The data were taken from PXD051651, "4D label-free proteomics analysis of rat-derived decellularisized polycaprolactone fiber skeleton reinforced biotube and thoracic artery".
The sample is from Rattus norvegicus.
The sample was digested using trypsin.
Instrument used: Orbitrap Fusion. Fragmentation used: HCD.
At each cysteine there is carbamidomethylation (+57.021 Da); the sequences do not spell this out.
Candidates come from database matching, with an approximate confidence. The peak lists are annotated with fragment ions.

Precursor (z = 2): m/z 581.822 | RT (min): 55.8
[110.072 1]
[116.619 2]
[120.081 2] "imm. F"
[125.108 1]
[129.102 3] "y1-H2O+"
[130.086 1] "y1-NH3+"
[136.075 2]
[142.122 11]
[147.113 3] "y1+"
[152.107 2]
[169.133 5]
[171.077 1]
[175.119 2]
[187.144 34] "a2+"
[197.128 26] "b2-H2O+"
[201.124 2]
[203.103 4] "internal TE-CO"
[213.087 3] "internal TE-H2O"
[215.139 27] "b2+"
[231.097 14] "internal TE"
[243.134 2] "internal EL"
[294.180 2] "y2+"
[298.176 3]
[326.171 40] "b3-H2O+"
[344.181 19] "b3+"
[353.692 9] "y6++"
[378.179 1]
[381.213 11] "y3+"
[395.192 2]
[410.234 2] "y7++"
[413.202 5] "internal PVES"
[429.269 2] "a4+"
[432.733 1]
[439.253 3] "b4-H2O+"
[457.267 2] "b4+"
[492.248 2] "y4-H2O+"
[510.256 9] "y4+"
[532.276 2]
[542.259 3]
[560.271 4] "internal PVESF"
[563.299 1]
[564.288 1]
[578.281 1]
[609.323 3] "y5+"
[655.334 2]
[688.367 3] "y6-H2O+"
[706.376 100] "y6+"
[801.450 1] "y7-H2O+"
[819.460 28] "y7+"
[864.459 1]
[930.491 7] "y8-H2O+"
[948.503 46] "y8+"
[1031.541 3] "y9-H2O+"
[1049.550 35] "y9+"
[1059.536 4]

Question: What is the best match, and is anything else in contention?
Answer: ITELPVESFK
Confidence: confident

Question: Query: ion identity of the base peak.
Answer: The signal at m/z 706.376 corresponds to y6+, namely the last 6 residues (PVESFK), charge 1+.

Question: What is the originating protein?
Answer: Prolargin (Prelp, Q9EQP5), residues 109 to 118.

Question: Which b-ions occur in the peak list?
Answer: b2, b3 and b4.